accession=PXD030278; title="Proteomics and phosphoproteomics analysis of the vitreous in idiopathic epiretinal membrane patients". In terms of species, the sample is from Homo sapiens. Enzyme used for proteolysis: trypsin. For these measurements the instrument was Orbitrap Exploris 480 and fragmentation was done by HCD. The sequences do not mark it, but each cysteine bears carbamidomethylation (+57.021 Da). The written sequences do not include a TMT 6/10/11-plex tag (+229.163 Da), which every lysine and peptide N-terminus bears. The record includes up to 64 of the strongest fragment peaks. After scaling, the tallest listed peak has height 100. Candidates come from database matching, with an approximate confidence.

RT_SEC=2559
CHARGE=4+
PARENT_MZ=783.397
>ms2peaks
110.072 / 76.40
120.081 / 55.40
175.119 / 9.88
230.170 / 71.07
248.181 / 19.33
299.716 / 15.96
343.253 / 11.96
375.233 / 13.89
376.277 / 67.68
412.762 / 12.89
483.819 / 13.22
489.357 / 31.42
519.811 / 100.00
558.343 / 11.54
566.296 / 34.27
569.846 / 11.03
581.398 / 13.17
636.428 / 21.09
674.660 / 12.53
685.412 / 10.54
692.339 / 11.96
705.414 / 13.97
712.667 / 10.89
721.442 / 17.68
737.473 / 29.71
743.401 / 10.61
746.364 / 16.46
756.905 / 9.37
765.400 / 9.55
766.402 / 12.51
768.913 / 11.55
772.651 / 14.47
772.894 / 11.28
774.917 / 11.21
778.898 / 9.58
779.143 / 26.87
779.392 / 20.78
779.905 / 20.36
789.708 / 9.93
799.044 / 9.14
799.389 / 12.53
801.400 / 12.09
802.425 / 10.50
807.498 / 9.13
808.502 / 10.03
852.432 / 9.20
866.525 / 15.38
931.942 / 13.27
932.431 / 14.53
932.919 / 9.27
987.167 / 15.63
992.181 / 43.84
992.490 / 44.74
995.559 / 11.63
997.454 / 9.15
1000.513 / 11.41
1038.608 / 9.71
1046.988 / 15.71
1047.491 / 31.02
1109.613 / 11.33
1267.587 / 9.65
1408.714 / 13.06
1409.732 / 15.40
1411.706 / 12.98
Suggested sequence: LVRPEVDVMCTAFHDNEETFLK, carrying a sodium ion in place of a proton (+21.982 Da) at an undetermined site (probable)
Source protein: Albumin (ALB, P02768)
Protein positions: 139-160
Organism: Homo sapiens
Observed mass: 3129.559 Da
Annotated peaks:
110.07,immonium H
120.08,immonium F
230.17,tag ion
299.72,b3++
343.25,b1
376.28,y1
412.76,b5++
489.36,y2
519.81,b7++
581.40,b3-NH3
636.43,y3
674.66,b15+++
692.34,y9++
712.67,b16+++
737.47,y4
756.91,b11-NH3++
765.40,b11++
778.90,precursor-H2O++++
779.14,precursor-NH3++++
779.39,precursor-NH3++++ M+1
801.40,y11++
807.50,b5-NH3
866.53,y5
931.94,y13++
995.56,y6
997.45,y14++
1038.61,b7
1046.99,y15++
1047.49,y15++ M+1
1109.61,y7
1411.71,b10-NH3